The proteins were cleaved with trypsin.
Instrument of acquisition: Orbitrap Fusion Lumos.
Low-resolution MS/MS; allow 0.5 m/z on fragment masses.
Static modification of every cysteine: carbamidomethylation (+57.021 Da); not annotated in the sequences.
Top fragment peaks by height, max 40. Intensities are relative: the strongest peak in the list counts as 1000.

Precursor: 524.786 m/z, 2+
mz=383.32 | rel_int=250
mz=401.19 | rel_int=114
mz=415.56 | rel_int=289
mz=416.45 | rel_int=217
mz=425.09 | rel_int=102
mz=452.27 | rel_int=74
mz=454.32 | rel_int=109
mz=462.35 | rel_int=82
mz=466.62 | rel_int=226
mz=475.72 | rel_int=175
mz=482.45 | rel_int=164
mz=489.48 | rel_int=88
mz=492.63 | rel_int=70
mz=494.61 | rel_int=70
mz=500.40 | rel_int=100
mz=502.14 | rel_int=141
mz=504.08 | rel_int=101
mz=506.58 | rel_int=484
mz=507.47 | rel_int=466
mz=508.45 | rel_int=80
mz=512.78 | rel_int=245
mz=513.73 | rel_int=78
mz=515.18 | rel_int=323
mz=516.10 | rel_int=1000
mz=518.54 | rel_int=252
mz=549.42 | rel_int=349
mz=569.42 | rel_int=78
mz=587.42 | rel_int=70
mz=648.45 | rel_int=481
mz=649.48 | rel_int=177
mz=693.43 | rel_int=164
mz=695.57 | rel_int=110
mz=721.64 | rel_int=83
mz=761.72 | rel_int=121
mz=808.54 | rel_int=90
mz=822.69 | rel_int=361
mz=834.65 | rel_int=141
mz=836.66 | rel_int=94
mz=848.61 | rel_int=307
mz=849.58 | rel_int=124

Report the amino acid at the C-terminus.
It is arginine (R).

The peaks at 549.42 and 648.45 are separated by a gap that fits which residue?
Delta = 99.03; match: valine (V) (residue mass 99.07).

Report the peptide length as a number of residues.
The peptide has 10 residues.

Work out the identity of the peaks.
462.35 y4; 549.42 y5; 648.45 y6; 848.61 y8; 425.09 y8++; 489.48 y9++; 401.19 b4; 500.40 b5; 587.42 b6; 383.32 b4-H2O; 482.45 b5-H2O; 569.42 b6-H2O; 761.72 y7 or b8; 516.10 prec-H2O++; 649.48 y6 isotope; 849.58 y8 isotope

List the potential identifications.
AESIVSSSIR (0.99)

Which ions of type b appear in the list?
b4, b5 and b6.

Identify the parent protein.
Peroxidase (SELMODRAFT_228898, D8SII5), residues 36 to 45; it is shared, with other genes numbering 1.

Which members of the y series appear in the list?
y4, y5, y6, y8 and y9.

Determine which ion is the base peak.
The peak at m/z 516.10 is the ion prec-H2O++, which here means the whole peptide after loss of water.